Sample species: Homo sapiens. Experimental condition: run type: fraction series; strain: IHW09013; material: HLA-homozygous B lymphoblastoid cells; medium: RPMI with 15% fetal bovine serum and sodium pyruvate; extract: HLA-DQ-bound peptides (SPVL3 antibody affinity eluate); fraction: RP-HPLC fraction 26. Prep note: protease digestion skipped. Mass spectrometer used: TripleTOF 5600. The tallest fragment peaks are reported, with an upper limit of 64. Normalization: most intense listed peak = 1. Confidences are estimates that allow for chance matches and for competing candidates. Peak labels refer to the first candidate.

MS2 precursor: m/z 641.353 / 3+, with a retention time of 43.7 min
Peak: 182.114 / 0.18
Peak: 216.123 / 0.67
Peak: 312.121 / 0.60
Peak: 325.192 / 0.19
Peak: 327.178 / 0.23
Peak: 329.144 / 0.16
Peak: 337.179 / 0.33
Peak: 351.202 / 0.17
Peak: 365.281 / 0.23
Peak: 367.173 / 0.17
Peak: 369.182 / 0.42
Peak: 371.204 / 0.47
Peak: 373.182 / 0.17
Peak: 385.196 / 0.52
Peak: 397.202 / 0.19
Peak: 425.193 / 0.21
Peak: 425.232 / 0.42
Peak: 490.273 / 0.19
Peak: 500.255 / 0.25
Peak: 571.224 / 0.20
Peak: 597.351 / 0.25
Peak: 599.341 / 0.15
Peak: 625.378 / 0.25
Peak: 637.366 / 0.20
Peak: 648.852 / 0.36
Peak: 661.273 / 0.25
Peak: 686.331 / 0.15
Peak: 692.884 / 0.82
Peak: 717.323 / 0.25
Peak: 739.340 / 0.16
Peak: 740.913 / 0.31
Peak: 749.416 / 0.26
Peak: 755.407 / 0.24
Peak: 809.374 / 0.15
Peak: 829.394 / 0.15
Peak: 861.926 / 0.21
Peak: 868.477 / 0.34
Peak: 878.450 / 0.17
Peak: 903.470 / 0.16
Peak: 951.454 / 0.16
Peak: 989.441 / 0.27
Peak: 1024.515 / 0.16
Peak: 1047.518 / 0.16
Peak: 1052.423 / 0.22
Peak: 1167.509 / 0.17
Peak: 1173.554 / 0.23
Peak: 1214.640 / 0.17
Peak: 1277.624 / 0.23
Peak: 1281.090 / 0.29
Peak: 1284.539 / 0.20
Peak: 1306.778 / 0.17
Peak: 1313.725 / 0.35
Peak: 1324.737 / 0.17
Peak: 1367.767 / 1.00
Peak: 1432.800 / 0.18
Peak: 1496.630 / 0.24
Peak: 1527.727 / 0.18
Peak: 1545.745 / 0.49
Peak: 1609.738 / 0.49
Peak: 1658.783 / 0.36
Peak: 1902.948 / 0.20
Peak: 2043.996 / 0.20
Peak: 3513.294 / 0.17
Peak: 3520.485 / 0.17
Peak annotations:
1214.640  y10
1313.725  y11 +V
692.884  y12^2+ +A
749.416  y13^2+ +L
312.121  b3 +[Gln->pyro-Glu]-QAE
425.193  b4 +L
1432.800  b13
686.331  y6-17
648.852  y11-17^2+
1367.767  y12-17
740.913  y13-17^2+
397.202  a4
Top hit: [Gln->pyro-Glu]-QAELLAVIERLGREREG
ID confidence: 90%
Modifications: cyclisation to pyroglutamate on the N-terminus
Elemental formula: C82H140N26O27
Share of listed intensity explained: 26%
Protein match: GTPase IMAP family member 5 (GIMAP5, Q96F15)
Taxon: Homo sapiens